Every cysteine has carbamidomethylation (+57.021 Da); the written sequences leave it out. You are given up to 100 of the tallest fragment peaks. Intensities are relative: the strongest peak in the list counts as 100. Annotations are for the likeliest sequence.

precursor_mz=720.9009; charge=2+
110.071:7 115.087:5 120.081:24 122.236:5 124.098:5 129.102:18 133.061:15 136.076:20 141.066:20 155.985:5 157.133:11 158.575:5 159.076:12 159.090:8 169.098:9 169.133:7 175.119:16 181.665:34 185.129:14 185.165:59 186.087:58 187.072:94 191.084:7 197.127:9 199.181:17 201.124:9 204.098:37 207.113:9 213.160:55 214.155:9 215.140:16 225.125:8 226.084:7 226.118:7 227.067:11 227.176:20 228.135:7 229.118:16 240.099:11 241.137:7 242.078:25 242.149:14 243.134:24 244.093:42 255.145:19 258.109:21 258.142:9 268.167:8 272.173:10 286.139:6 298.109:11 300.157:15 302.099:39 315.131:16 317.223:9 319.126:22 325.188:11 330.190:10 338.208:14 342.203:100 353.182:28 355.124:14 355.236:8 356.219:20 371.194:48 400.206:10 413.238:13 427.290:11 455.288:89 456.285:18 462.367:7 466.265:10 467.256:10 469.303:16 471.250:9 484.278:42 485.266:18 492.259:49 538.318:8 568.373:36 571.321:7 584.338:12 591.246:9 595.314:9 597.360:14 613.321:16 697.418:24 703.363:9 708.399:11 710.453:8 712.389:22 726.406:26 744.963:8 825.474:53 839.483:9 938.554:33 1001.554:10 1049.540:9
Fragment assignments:
* 185.165 = a2+
* 186.087 = y2-H2O+
* 187.072 = y2-NH3+
* 204.098 = y2+
* 213.160 = b2+
* 300.157 = int IAD
* 302.099 = y3-NH3+
* 315.131 = int ADQ
* 319.126 = y3+
* 338.208 = int ELI-H2O
* 342.203 = b3+
* 353.182 = int IEQ-H2O
* 355.236 = int QLI
* 356.219 = int ELI
* 371.194 = int IEQ
* 413.238 = int LIAD
* 427.290 = a4+
* 455.288 = b4+
* 484.278 = int LIEQ
* 485.266 = int ELIE
* 568.373 = b5+
* 697.418 = b6+
* 712.389 = prec-NH3++
* 825.474 = b7+
* 938.554 = b8+
Ranked matches: {"IVELIEQLIADQG": 0.99}
PTMs: none
Error: +0.1 ppm
Matched intensity: 50%
Backbone bonds with an ion: 9 of 12
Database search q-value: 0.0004
From protein: Conserved protein (Rv2548A, I6XEK2)
Residues whose order the peaks leave open: I1-V2, I9-A10, Q12-G13

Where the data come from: Sample species: Mycobacterium tuberculosis H37Rv. Proteins were digested with trypsin. Instrument of acquisition: Orbitrap Eclipse.